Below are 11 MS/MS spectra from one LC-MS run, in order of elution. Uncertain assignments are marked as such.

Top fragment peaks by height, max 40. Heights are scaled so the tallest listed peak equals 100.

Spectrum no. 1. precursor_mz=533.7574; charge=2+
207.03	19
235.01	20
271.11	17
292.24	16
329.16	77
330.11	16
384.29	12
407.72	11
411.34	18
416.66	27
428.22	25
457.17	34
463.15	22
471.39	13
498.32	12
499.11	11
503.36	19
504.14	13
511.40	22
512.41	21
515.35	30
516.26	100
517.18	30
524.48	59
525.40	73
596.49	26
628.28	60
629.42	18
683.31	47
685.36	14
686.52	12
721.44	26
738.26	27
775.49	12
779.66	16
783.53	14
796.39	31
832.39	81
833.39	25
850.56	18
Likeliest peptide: AYGFGNQPGR - 99%
Taxon: Myxococcus xanthus
Measured neutral mass: 1065.500 Da
Residues whose order the peaks leave open: G3-F4, G5-N6, P8-R10
Annotation: 832.39 -> y8; 329.16 -> y3; 628.28 -> y6; 524.48 -> precursor-18^2; 457.17 -> y4; 738.26 -> b7; 416.66 -> y8^2; 833.39 -> y8 13C; 235.01 -> b2; 207.03 -> a2; 629.42 -> y6 13C; 498.32 -> y9^2

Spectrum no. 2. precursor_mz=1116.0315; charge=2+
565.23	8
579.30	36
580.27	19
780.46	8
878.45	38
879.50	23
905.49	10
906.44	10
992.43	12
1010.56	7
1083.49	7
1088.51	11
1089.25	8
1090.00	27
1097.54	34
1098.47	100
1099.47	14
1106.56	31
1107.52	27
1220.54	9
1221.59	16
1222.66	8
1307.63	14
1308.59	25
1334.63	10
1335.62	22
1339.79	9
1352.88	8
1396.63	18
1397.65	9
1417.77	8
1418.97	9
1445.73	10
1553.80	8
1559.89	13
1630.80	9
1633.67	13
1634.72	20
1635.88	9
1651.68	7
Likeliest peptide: QALTWADHSNPMPSDAVYAR with an M+1 precursor - 55%; QALTWAN(+0.98)HSNPMPSDAVYAR with an M+1 precursor - 25%; QALTWANHSN(+0.98)PMPSDAVYAR with an M+1 precursor - 10%
Measured neutral mass: 2230.048 Da (M+1 peak)
Annotation for the first candidate: 878.45 -> y8; 579.30 -> y5; 879.50 -> y8 13C; 1335.62 -> b12-17; 1634.72 -> b15-17; 1221.59 -> b11; 1307.63 -> y12; 1559.89 -> y14; 1633.67 -> b15-18; 992.43 -> y9-17 or b9-18; 1088.51 -> y10-18; 1334.63 -> b12-18; 905.49 -> b8-18; 1630.80 -> y15; 1635.88 -> b15-17 13C; 1220.54 -> y11; 1222.66 -> b11 13C; 780.46 -> y14^2; 1010.56 -> b9; 1651.68 -> b15

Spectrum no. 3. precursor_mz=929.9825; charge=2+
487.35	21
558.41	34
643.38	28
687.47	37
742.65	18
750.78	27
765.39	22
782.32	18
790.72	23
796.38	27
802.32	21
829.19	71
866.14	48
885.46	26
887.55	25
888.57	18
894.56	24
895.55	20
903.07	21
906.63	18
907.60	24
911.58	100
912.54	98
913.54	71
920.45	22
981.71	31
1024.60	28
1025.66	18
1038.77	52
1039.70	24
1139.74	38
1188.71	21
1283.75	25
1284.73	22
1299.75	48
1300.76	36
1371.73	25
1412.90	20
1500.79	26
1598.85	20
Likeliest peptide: SIGVGQYQHDVDQGLLK with an M+2 precursor - 90%
Taxon: Myxococcus xanthus
Measured neutral mass: 1857.950 Da (M+2 peak)
Residues whose order the peaks leave open: G3-V4, G5-Q8, D10-D12, Q13-K17
Annotation: 829.19 -> y15^2; 1299.75 -> b12; 687.47 -> b7-18; 1300.76 -> b12 13C; 558.41 -> y5; 1024.60 -> y9; 1500.79 -> y13; 885.46 -> y16^2; 887.55 -> y8; 1025.66 -> y9 13C; 888.57 -> y8 13C

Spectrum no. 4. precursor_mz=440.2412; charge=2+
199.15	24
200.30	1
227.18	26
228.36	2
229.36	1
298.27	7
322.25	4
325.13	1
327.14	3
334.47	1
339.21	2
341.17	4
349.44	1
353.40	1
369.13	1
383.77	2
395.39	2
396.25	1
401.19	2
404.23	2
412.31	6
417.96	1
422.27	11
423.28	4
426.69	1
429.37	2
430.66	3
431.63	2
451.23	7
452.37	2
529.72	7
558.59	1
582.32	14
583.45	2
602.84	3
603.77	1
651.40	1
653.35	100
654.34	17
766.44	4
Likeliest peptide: LLAMEFR - 99%
Taxon: Myxococcus xanthus
Measured neutral mass: 878.468 Da
Cleavage: one end was not made by the enzyme
Residues whose order the peaks leave open: F6-R7
Annotation: 653.35 -> y5; 227.18 -> b2; 199.15 -> a2; 654.34 -> y5 13C; 582.32 -> y4; 298.27 -> b3; 451.23 -> y3; 412.31 -> b4-17; 766.44 -> y6; 322.25 -> y2; 327.14 -> y5^2; 383.77 -> y6^2; 429.37 -> b4; 452.37 -> y3 13C; 583.45 -> y4 13C

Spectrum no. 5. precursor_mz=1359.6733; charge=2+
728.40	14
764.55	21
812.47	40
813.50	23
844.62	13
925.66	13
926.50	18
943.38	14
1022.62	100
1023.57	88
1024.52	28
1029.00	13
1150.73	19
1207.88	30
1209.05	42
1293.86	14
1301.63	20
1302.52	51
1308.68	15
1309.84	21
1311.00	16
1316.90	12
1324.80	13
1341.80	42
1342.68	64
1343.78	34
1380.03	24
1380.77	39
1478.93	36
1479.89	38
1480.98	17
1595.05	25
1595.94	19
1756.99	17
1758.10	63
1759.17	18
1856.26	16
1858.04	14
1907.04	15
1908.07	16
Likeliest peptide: N(+0.98)GTESGDVTVYDVATGKPLPNETVPR with an M+1 precursor - 70%; NGTESGDVTVYDVATGKPLPNETVPR with an M+2 precursor - 15%
The 1 Da shift has two readings: isotope or deamidation.
Taxon: Myxococcus xanthus
Measured neutral mass: 2717.332 Da (M+1 peak)
Annotation for the first candidate: 1022.62 -> y9; 812.47 -> y7; 1479.89 -> y14 13C; 1478.93 -> y14; 1207.88 -> y11; 813.50 -> y7 13C; 1301.63 -> y25^2; 1150.73 -> y10; 1756.99 -> y16; 1856.26 -> y17; 1308.68 -> y12; 943.38 -> b10-18; 925.66 -> y8

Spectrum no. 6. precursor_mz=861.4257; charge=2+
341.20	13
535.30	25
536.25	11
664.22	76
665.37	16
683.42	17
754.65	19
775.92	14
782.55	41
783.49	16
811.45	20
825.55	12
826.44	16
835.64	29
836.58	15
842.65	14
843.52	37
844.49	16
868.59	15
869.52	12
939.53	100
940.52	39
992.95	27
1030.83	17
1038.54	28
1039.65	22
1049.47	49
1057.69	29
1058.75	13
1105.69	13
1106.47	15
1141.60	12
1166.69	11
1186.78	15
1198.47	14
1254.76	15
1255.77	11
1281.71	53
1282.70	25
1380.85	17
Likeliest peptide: AVGLVDQVAGFEEAC(+57.02)R with an M+1 precursor - 99%
Taxon: Myxococcus xanthus
Measured neutral mass: 1720.837 Da (M+1 peak)
Residues whose order the peaks leave open: A1-V2, G3-L4, E13-R16
Annotation: 939.53 -> y8; 664.22 -> y5; 1281.71 -> y11; 782.55 -> b8; 940.52 -> y8 13C; 835.64 -> b9-18; 1057.69 -> b11; 1038.54 -> y9; 1282.70 -> y11 13C; 535.30 -> y4; 811.45 -> y6; 683.42 -> b7; 1380.85 -> y12; 783.49 -> b8 13C; 868.59 -> y7; 1186.78 -> b12; 775.92 -> y14^2; 1058.75 -> b11 13C; 341.20 -> b4; 825.55 -> y15^2 or a9; 536.25 -> y4 13C; 1166.69 -> y10

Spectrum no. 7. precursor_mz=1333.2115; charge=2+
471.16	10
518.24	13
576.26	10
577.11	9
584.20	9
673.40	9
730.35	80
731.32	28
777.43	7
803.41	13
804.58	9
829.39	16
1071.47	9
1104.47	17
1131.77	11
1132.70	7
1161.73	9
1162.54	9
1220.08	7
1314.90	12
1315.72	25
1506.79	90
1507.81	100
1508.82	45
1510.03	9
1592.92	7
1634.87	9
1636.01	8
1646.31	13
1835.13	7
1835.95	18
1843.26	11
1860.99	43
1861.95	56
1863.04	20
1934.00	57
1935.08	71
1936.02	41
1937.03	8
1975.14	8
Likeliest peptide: IIDYALNPEKPPQIEIVPDEELK with an M+2 precursor - 45%; IIDYALNPEKPPQLEIVPDEELK with an M+2 precursor - 45%
Mass alone cannot separate the I and L versions.
Measured neutral mass: 2664.408 Da (M+2 peak)
Annotation for the first candidate: 1507.81 -> y13 13C; 1506.79 -> y13; 730.35 -> y6; 1935.08 -> b17 13C; 1934.00 -> b17; 1861.95 -> y16 13C; 1860.99 -> y16; 731.32 -> y6 13C; 829.39 -> y7; 803.41 -> b7; 518.24 -> y4; 576.26 -> b5; 1161.73 -> y20^2; 1071.47 -> y9; 1634.87 -> y14; 1975.14 -> y17; 1636.01 -> y14 13C; 1592.92 -> b14; 1835.13 -> b16

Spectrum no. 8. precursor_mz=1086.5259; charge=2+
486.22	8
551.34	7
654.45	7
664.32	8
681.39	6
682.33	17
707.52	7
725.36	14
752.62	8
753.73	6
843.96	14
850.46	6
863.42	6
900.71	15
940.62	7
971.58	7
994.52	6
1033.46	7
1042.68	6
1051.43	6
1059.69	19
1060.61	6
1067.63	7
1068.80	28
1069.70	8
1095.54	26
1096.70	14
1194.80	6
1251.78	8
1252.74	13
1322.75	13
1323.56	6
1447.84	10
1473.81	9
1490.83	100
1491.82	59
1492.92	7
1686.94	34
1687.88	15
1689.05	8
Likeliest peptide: N(+0.98)AADLPVPAAGVPC(+57.02)ISNDSFR - 80%
Measured neutral mass: 2171.037 Da
Annotation: 1490.83 -> y14; 1491.82 -> y14 13C; 1686.94 -> y16; 1095.54 -> y9; 1059.69 -> b12-18; 682.33 -> b7; 1687.88 -> y16 13C; 900.71 -> y17^2; 1096.70 -> y9 13C; 843.96 -> y16^2; 725.36 -> y6; 1322.75 -> y12; 1447.84 -> b15; 1473.81 -> y14-17; 1251.78 -> y11; 664.32 -> b7-18; 486.22 -> b5; 654.45 -> a7; 707.52 -> y6-18; 1323.56 -> y12 13C; 850.46 -> b9; 1194.80 -> y10

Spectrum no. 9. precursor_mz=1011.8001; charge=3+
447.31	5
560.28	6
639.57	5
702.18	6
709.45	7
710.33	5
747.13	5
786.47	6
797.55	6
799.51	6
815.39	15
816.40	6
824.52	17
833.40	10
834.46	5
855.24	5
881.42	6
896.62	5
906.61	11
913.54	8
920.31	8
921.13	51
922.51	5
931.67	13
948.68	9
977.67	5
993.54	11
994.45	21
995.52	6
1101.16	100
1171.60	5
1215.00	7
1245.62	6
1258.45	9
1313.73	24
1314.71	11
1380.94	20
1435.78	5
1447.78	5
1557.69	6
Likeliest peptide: DGTPFSDLPQITN(+0.98)PC(+57.02)TGDVSHYGPFGPR - 60%
Measured neutral mass: 3032.378 Da
Annotation: 1101.16 -> y20^2; 921.13 -> y25^3; 1380.94 -> y25^2; 931.67 -> y17^2; 833.40 -> b8; 948.68 -> y26-18^3; 1258.45 -> y23^2; 913.54 -> y8-17 or b9-17; 1215.00 -> y22^2; 881.42 -> y16^2; 1171.60 -> b11; 834.46 -> b8 13C

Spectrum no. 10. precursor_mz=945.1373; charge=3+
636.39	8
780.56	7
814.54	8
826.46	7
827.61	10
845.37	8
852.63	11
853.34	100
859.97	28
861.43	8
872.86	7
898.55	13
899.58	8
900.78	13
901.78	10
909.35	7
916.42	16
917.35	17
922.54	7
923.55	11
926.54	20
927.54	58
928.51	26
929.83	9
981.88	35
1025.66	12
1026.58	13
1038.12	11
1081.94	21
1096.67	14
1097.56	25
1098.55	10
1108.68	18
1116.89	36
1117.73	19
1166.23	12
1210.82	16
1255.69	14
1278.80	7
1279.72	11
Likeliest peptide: YLPQVASLELPGC(+57.02)FAMSELGHGSNVR with an M+1 precursor - 85%
Taxon: Myxococcus xanthus
Measured neutral mass: 2832.390 Da (M+1 peak)
Residues whose order the peaks leave open: Y1-L2, P3-Q4, A6-E9, P11-R26
Annotation: 1116.89 -> y21^2; 859.97 -> y16^2; 1097.56 -> b10-17; 916.42 -> y17^2; 1096.67 -> b10-18; 1166.23 -> y22^2; 1098.55 -> b10-17 13C; 1278.80 -> y24^2

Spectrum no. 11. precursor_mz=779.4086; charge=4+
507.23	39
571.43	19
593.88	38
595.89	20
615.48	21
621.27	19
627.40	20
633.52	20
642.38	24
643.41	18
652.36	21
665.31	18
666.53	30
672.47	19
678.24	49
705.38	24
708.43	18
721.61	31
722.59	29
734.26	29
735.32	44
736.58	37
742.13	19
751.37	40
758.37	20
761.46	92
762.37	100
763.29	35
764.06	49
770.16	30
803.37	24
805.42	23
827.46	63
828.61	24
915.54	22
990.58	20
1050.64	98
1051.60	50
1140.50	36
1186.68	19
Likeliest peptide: EFNQANVPALEAQLFSPAPVYPELEIAR with an M+1 precursor - 85%
Taxon: Myxococcus xanthus
Measured neutral mass: 3113.605 Da (M+1 peak)
Residues whose order the peaks leave open: E1-V7, P8-A12, Q13-F15, S16-A18, P19-V20, P22-R28
Annotation: 827.46 -> y7; 593.88 -> y10^2; 721.61 -> y13^2; 803.37 -> b7; 828.61 -> y7 13C; 915.54 -> y16^2; 990.58 -> y8; 1186.68 -> y10

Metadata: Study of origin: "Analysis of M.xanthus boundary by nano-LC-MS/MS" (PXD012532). Sample: Myxococcus xanthus DK 1622. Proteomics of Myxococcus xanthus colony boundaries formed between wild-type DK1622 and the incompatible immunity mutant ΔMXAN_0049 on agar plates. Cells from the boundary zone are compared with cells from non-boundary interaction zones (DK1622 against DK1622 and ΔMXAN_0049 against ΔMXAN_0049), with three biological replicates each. Colony cells at interaction zone scraped from CTT agar, sonicated in PBS, reduced/alkylated, filter desalted, trypsin in-solution digest, ZipTip C18; nano-LC C18 (Reprosil) 120 min gradient, LTQ Orbitrap Velos Pro, DDA top10 CID. Recorded for this sample: strain: DK1622; material: colony cells from interaction zone; medium: CTT agar (1.5%); pairing: wild type with wild type (non-boundary); genotype: wild type. Digestion enzyme: trypsin. Data were collected with CID fragmentation on LTQ Orbitrap Velos. Expect fragment mass errors of up to 0.5 m/z.